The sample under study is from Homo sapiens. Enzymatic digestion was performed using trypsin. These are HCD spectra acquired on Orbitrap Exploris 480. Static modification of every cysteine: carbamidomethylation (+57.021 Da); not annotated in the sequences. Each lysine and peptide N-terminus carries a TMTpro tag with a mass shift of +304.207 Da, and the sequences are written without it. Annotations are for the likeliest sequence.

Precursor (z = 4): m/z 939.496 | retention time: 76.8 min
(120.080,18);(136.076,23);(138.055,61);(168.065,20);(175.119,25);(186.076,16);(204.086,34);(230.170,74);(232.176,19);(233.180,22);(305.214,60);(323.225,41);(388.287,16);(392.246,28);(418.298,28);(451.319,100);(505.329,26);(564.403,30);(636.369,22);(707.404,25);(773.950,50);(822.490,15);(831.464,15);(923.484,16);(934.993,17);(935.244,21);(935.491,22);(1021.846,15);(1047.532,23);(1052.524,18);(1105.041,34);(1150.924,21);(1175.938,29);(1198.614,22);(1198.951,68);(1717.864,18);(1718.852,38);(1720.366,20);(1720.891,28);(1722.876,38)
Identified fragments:
y1 +K	451.319
y2 +I	564.403
y4 +EE	822.490
y7++ +KYE	773.950
y8++ +D	831.464
b1 +S	392.246
b2 +L	505.329
b3 +M	636.369
b4 +A	707.404
b6 +SE	923.484
b7 +E	1052.524
b13++	1047.532
b14++ +D	1105.041
b16+++ +KY	935.491
precursor-H2O++++	934.993
precursor-NH3++++	935.244
imm(Y)	136.076
cleaved tag	305.214
Candidate sequences: {"SLMASEEEYSTKEDKYEEEIK": "99%"}
Modifications: only the fixed ones
Calculated mass: 3753.9653 Da
Intensity explained: 45%
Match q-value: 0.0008
Measured neutral mass: 3753.955 Da
Residues the ladder does not order: S5-E6, E8-E13, K15-Y16